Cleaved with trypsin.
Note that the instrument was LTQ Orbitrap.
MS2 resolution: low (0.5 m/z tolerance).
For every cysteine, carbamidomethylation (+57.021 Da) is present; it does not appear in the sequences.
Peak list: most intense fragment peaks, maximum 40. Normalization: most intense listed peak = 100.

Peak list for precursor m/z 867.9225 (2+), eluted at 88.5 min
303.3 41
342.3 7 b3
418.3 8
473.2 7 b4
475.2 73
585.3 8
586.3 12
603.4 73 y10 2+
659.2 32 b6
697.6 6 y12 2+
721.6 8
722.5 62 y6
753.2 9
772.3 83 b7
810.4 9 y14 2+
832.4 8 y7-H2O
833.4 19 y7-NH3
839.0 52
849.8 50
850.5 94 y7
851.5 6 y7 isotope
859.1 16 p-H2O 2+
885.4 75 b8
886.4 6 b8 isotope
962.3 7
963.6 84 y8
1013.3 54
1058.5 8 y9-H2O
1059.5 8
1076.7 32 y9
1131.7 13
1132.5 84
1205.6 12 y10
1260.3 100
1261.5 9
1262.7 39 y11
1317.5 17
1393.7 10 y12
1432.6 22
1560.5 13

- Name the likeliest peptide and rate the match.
  DPEMGEIIQLQGDQR(+6)
Match probability: 99%

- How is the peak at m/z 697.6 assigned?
  That's y12 2+ at m/z 697.6, in other words the last 12 residues (MGEIIQLQGDQR), charge 2+.